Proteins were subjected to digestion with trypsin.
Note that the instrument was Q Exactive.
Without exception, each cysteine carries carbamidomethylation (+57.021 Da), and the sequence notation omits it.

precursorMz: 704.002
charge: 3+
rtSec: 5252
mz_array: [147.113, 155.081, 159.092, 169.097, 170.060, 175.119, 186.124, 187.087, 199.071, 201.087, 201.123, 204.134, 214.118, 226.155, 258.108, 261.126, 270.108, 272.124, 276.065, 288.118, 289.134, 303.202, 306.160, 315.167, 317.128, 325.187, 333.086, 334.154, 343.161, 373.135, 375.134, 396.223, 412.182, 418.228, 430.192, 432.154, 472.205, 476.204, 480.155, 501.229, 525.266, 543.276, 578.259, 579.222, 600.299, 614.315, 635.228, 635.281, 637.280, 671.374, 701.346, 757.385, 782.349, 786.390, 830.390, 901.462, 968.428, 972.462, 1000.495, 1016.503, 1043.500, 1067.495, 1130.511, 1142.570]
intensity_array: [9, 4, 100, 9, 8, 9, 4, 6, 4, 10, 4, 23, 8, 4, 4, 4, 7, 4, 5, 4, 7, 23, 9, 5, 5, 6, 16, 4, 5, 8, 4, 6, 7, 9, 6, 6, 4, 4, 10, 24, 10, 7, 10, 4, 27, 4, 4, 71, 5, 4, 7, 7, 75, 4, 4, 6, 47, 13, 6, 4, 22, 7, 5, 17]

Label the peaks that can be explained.
y1 147.11, imm W 159.09, a3 186.12, internal AE 201.09, internal SI 201.12, y2 204.13, b3 214.12, internal GEA 258.11, internal AES-H2O 270.11, internal AAE 272.12, internal CD 276.07, internal AES 288.12, y3 303.20, internal WF-CO 306.16, a4 315.17, internal GCD 333.09, internal WF 334.15, b4 343.16, internal DGEA 373.14, internal CDV 375.13, b5-H2O 412.18, y4 418.23, b5 430.19, internal GCDV 432.15, y8-NH3++ 476.20, internal FGCD 480.16, b6-H2O 525.27, b6 543.28, y5 578.26, y6 635.28, b7 671.37, y7 782.35, y8 968.43, b10 972.46, b11 1043.50, y9 1067.50, b12 1142.57

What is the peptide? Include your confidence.
AAAESIKDGEAVWFGCDVGK [near certain, 99%]

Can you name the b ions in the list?
b3, b4, b5, b6, b7, b10, b11 and b12.

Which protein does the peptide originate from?
Bleomycin hydrolase (A0A8C4E6G3), residues 318 to 337 (not unique: other genes encoding it, 7).

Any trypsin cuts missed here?
Uncut after K7; total 1.